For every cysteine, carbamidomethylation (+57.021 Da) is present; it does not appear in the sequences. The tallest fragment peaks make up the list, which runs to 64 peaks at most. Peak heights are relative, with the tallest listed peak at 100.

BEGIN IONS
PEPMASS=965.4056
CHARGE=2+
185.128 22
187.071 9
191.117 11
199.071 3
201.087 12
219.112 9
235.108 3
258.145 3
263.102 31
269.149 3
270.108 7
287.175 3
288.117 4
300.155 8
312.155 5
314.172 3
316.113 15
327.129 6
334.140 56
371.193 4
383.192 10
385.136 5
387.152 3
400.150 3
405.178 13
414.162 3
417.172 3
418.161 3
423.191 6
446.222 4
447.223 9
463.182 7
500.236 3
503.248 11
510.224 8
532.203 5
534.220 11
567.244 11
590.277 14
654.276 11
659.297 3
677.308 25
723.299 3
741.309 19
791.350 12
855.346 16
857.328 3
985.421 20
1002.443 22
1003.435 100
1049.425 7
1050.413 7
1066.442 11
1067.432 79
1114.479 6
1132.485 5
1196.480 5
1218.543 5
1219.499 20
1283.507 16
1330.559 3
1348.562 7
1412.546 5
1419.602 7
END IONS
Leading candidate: IAFDAESEPN[Deamidated]NSSGSM[Oxidation]EK
How sure: 0.70
Other possibilities: IAFDAESEPNN[Deamidated]SSGSM[Oxidation]EK 0.25
The doubt is over which residue is modified.
From protein: Engulfment and cell motility protein 1 (ELMO1, Q92556)
Species: Homo sapiens
Neutral mass: 1928.797 Da
Marked peaks (first sequence): b2 (185.128), y2-H2O (258.145), internal AES-H2O (270.108), internal AES (288.117), internal DAE (316.113), internal PN[Deamidated]N (327.129), internal AFD (334.140), y3-H2O (405.178), internal PN[Deamidated]NS (414.162), y3 (423.191), y4-CH4SO (446.222), b4 (447.223), internal FDAE (463.182), y5-CH4SO (503.248), y4 (510.224), y10²⁺ (534.220), y5 (567.244), y6-CH4SO (590.277), y6 (654.276), y7-CH4SO (677.308), y7-H2O (723.299), y7 (741.309), y8-CH4SO (791.350), y8 (855.346), y10-CH4SO (1003.435), y10-H2O (1049.425), y10-NH3 (1050.413), y10 (1067.432), y11 (1196.480), y12 (1283.507), y13 (1412.546)

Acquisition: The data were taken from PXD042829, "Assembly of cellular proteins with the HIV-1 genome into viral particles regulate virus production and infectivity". organism=Homo sapiens. Sample details: strain: SupT1; material: Flag immunoprecipitate from cell lysate. Enzyme: trypsin. The mass spectrometer was Q Exactive. Fragment peaks have been charge-reduced to 1+ wherever their charge could be determined.